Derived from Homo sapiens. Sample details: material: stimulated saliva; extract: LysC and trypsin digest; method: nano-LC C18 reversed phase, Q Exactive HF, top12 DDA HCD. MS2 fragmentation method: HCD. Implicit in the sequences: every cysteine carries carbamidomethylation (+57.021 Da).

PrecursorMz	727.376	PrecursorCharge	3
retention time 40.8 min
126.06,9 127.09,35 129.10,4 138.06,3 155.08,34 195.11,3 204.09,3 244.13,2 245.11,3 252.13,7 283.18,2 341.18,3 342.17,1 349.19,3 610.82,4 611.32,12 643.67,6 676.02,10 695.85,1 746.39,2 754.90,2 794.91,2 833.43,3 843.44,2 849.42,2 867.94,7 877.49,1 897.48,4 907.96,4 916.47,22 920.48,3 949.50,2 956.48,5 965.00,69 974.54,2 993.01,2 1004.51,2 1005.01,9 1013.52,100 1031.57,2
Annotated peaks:
  244.13 y2
  341.18 y3
  754.90 y14^2
  867.94 y16^2
  916.47 y17^2
  965.00 y18^2
  643.67 y18^3
  1013.52 y19^2
  676.02 y19^3
  155.08 b2
  252.13 b3
  349.19 b4
  920.48 b18^2
  611.32 y11-NH3^2
  746.39 y14-NH3^2
  907.96 y17-NH3^2
  956.48 y18-NH3^2
  1005.01 y19-NH3^2
  127.09 a2
  195.11 internal-PP
Peptide: GPPPPPQ[+0.9840]GGRPHRPPQGQPPQ
Conf.: about even, 55%
Lower-ranked matches: GPPPPPQGGRPHRPPQ[+0.9840]GQPPQ (less likely, 15%); GPPPPPQGGRPHRPPQGQPPQ[+0.9840] (less likely, 10%); GPPPPPQGGRPHRPPQGQ[+0.9840]PPQ (less likely, 10%)
Organism: Homo sapiens
Measured neutral mass: 2179.106 Da